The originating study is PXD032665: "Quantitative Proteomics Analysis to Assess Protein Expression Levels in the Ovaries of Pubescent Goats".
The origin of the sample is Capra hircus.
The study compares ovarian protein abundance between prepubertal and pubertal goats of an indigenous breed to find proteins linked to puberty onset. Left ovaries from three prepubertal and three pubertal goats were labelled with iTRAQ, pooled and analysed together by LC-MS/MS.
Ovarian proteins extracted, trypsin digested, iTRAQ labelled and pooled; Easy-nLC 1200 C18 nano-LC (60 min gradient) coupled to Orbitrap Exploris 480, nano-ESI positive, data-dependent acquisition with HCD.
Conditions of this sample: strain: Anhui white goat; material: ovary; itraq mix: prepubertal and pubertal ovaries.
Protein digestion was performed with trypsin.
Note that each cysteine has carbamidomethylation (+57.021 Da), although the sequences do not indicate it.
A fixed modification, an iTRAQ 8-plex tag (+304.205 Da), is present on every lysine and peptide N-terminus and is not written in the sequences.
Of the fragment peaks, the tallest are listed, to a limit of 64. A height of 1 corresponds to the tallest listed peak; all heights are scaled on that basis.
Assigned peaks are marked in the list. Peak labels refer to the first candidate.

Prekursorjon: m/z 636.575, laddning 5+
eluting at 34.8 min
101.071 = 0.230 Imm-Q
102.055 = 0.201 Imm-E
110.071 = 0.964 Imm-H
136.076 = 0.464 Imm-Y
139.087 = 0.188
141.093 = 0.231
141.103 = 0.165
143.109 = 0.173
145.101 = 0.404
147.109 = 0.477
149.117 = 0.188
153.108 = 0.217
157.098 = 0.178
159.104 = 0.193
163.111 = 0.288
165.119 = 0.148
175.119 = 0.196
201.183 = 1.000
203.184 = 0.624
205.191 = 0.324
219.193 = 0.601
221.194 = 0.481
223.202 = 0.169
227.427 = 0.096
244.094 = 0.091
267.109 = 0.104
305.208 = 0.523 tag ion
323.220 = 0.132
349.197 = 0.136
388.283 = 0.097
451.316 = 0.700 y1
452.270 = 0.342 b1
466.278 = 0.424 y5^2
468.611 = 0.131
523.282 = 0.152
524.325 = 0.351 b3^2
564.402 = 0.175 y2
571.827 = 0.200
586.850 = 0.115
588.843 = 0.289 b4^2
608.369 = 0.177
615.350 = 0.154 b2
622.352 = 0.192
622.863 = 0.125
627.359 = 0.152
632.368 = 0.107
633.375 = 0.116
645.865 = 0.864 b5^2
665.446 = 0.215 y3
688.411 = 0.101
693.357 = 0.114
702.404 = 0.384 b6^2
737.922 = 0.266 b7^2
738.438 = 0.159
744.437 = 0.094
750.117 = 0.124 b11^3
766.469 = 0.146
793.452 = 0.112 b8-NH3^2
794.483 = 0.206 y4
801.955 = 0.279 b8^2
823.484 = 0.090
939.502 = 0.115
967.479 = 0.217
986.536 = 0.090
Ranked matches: {"FYKENLAQVNKHETLK": "99%"}
Modified residues: only the fixed ones
Calculated mass: 3177.8585 Da
Matched intensity: 43%
Neutral mass: 3177.839 Da